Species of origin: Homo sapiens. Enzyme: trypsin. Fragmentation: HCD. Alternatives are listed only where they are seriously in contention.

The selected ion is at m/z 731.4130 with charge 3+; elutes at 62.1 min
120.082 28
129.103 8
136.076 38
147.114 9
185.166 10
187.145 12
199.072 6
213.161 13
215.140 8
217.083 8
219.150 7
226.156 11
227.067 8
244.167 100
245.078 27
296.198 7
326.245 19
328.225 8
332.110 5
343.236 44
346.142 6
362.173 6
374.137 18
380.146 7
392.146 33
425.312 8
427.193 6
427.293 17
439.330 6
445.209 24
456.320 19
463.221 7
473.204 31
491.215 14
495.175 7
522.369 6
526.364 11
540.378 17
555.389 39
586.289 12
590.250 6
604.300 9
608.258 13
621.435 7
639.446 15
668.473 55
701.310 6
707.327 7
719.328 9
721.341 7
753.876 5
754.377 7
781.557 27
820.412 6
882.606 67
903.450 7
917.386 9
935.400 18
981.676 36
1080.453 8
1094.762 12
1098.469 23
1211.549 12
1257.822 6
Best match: EDFVLDSEYLVTLLVIVPK 99%
Modified residues: none
Molecular formula: C104H166N20O31
Monoisotopic mass: 2191.2028 Da
Precursor error: +6.6 ppm
Explained intensity: 84%
Protein's organism: Homo sapiens
Neutral mass: 2191.217 Da
Fragment matches: 147.11 -> y1 | 244.17 -> y2 | 343.24 -> y3 | 456.32 -> y4 | 555.39 -> y5 | 668.47 -> y6 | 781.56 -> y7 | 882.61 -> y8 | 981.68 -> y9 | 1094.76 -> y10 | 1257.82 -> y11 | 245.08 -> b2 | 392.15 -> b3 | 491.22 -> b4 | 604.30 -> b5 | 719.33 -> b6 | 935.40 -> b8 | 1098.47 -> b9 | 1211.55 -> b10 | 129.10 -> y1-H2O | 226.16 -> y2-H2O | 227.07 -> b2-H2O | 374.14 -> b3-H2O | 473.20 -> b4-H2O | 586.29 -> b5-H2O | 701.31 -> b6-H2O | 917.39 -> b8-H2O | 1080.45 -> b9-H2O | 217.08 -> a2 | 463.22 -> a4 | 185.17 -> int VL-CO | 187.15 -> int TL-CO | 213.16 -> int VL | 215.14 -> int TL | 326.25 -> int LLV | 328.23 -> int TLL | 332.11 -> int DSE | 362.17 -> int DFV | 380.15 -> int SEY | 425.31 -> int LVIV | 427.29 -> int LVTL | 439.33 -> int LLVI | 495.18 -> int DSEY | 120.08 -> immonium F | 136.08 -> immonium Y